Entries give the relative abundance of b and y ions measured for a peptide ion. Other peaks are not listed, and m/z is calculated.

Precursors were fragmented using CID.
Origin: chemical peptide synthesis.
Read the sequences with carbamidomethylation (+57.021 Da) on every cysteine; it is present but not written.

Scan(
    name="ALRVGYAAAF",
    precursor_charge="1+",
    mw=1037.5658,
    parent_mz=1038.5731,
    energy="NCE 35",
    mzs=[341.230, 440.298, 497.319, 542.261, 599.282, 660.383, 698.351, 731.420, 802.457, 854.452, 873.494, 967.536],
    intensities=[16, 7, 7, 2, 1, 14, 5, 26, 40, 32, 100, 9],
    ann=["b3", "b4", "b5", "y5", "y6", "b6", "y7", "b7", "b8", "y8", "b9", "y9"]
)

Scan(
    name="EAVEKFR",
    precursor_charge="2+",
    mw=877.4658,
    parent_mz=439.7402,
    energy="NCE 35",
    mzs=[175.119, 201.087, 290.166, 300.155, 322.187, 339.700, 352.684, 375.219, 429.198, 450.282, 557.293, 579.325, 678.393, 704.361, 749.430],
    intensities=[18, 28, 11, 8, 72, 97, 8, 84, 5, 84, 2, 100, 46, 6, 3],
    ann=["y1", "b2", "y4^2+", "b3", "y2", "y5^2+", "b6^2+", "y6^2+", "b4", "y3", "b5", "y4", "y5", "b6", "y6"]
)

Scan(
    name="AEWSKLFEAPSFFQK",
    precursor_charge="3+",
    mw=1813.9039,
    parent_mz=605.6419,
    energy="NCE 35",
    mzs=[201.087, 377.200, 387.166, 412.719, 422.240, 431.727, 474.198, 496.248, 531.766, 550.774, 569.308, 580.293, 656.340, 671.364, 715.377, 753.393, 807.919, 824.430, 834.906, 862.446, 953.473, 991.488, 1062.526],
    intensities=[13, 89, 4, 26, 4, 4, 4, 6, 30, 4, 6, 4, 11, 2, 26, 100, 100, 15, 9, 13, 4, 13, 26],
    ann=["b2", "y6^2+", "b3", "y7^2+", "y3", "b7^2+", "b4", "b8^2+", "b9^2+", "y9^2+", "y4", "b10^2+", "y5", "y11^2+", "b6", "y6", "y13^2+", "y7", "b14^2+", "b7", "y8", "b8", "b9"]
)

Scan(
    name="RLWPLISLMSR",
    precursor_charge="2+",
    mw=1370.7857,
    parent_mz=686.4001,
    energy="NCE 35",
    mzs=[262.151, 270.192, 393.191, 456.272, 551.807, 553.325, 555.828, 593.308, 599.344, 608.350, 666.409, 706.392, 779.493, 819.476, 866.525, 916.528, 979.609, 1102.608, 1110.649, 1197.681, 1215.692],
    intensities=[12, 6, 12, 18, 100, 12, 18, 18, 12, 12, 24, 12, 24, 6, 18, 59, 35, 35, 35, 24, 47],
    ann=["y2", "b2", "y3", "b3", "y9^2+", "b4", "b9^2+", "y5", "b10^2+", "y10^2+", "b5", "y6", "b6", "y7", "b7", "y8", "b8", "y9", "b9", "b10", "y10"]
)

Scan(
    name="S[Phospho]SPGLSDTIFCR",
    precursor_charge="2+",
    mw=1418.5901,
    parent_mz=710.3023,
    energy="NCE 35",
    mzs=[335.150, 406.192, 409.112, 482.218, 522.196, 583.287, 595.302, 609.228, 626.803, 696.350, 811.377, 898.409, 938.387, 1011.493, 1068.514, 1085.455, 1165.567, 1245.486],
    intensities=[4, 2, 2, 20, 7, 100, 8, 3, 5, 9, 7, 24, 2, 2, 7, 1, 1, 2],
    ann=["y2", "y6^2+", "b4", "y3", "b5", "y10^2+", "y4", "b6", "y11^2+", "y5", "y6", "y7", "b9", "y8", "y9", "b10", "y10", "b11"]
)

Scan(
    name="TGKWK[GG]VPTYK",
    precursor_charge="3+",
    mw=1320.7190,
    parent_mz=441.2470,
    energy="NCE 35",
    mzs=[159.076, 254.642, 287.171, 304.176, 310.176, 358.198, 407.732, 411.224, 425.245, 473.251, 506.782, 508.277, 518.285, 582.332, 588.314, 607.345, 610.843, 715.389, 814.457],
    intensities=[4, 25, 2, 2, 3, 24, 80, 6, 5, 5, 3, 100, 12, 26, 5, 13, 46, 5, 7],
    ann=["b2", "y4^2+", "b3", "y5^2+", "y2", "b5^2+", "b6^2+", "y3", "y6^2+", "b4", "b8^2+", "y4", "y7^2+", "y8^2+", "b9^2+", "y5", "y9^2+", "b5", "b6"]
)

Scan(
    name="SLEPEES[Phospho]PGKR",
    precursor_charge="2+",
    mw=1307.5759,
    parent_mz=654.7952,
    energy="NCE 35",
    mzs=[201.123, 303.214, 312.647, 330.166, 441.689, 457.288, 490.216, 554.737, 556.261, 567.739, 611.279, 624.286, 685.304, 753.329, 852.302, 882.372, 979.424, 1108.467, 1134.471],
    intensities=[5, 1, 1, 5, 35, 18, 100, 5, 3, 2, 4, 9, 3, 3, 1, 5, 25, 1, 4],
    ann=["b2", "y2", "y5^2+", "b3", "y7^2+", "y4", "y8^2+", "y9^2+", "b5", "b10^2+", "y10^2+", "y5", "b6", "y6", "b7", "y7", "y8", "y9", "b10"]
)

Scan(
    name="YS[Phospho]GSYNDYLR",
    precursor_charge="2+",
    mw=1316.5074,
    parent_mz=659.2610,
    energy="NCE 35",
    mzs=[288.203, 331.069, 388.090, 422.203, 451.266, 465.719, 475.122, 494.230, 566.293, 577.729, 638.186, 680.336, 752.229, 843.400, 867.256, 930.432, 987.453, 1030.319, 1143.403, 1154.451],
    intensities=[36, 36, 9, 7, 96, 7, 19, 11, 80, 21, 30, 100, 16, 95, 29, 34, 93, 5, 9, 11],
    ann=["y2", "b2", "b3", "y6^2+", "y3", "y7^2+", "b4", "y8^2+", "y4", "y9^2+", "b5", "y5", "b6", "y6", "b7", "y7", "y8", "b8", "b9", "y9"]
)

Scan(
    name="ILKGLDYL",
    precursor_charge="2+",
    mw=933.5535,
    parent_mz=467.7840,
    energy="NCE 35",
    mzs=[227.175, 295.165, 354.700, 355.270, 402.237, 410.192, 411.242, 412.292, 523.276, 525.376, 580.298, 640.403, 708.393, 803.466, 821.477],
    intensities=[30, 17, 7, 11, 34, 13, 5, 5, 1, 16, 11, 20, 100, 54, 16],
    ann=["b2", "y2", "y6^2+", "b3", "b7^2+", "y3", "y7^2+", "b4", "y4", "b5", "y5", "b6", "y6", "b7", "y7"]
)

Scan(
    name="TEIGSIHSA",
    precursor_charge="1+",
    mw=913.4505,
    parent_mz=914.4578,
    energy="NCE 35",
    mzs=[314.146, 344.182, 427.230, 488.235, 514.262, 571.283, 601.319, 684.367, 738.378, 813.410, 825.410],
    intensities=[45, 3, 6, 10, 8, 8, 12, 53, 100, 6, 95],
    ann=["y3", "b3", "y4", "b5", "y5", "y6", "b6", "y7", "b7", "y8", "b8"]
)

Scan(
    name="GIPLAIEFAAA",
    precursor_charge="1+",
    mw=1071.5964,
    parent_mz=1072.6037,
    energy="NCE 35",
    mzs=[452.287, 565.371, 621.324, 694.413, 841.482, 902.498, 912.519, 983.556, 1015.582],
    intensities=[3, 5, 1, 7, 17, 3, 58, 100, 2],
    ann=["b5", "b6", "y6", "b7", "b8", "y9", "b9", "b10", "y10"]
)

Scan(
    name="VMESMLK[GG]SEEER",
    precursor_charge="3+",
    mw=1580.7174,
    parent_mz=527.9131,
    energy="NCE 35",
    mzs=[231.116, 304.162, 325.143, 360.159, 433.204, 446.212, 467.230, 502.754, 510.746, 562.247, 568.274, 575.268, 578.231, 611.790, 639.789, 649.279, 676.312, 691.315, 741.832, 891.417],
    intensities=[8, 3, 1, 2, 5, 11, 3, 8, 3, 3, 3, 1, 2, 16, 2, 14, 100, 4, 15, 1],
    ann=["b2", "y2", "y5^2+", "b3", "y3", "y6^2+", "b7^2+", "y7^2+", "b8^2+", "y4", "y8^2+", "b9^2+", "b5", "y9^2+", "b10^2+", "y5", "y10^2+", "b6", "y11^2+", "y6"]
)

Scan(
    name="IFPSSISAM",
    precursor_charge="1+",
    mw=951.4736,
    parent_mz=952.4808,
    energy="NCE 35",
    mzs=[445.245, 508.244, 532.277, 645.361, 692.328, 732.393, 803.430, 839.397],
    intensities=[1, 2, 4, 25, 100, 7, 35, 3],
    ann=["b4", "y5", "b5", "b6", "y7", "b7", "b8", "y8"]
)

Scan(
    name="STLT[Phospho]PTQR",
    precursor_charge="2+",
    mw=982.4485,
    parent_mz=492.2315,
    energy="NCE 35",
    mzs=[175.119, 189.087, 302.171, 303.178, 398.192, 404.225, 448.716, 483.185, 501.278, 682.292, 795.376, 809.344],
    intensities=[5, 6, 2, 3, 41, 3, 6, 100, 33, 20, 20, 2],
    ann=["y1", "b2", "b3", "y2", "y6^2+", "y3", "y7^2+", "b4", "y4", "y5", "y6", "b7"]
)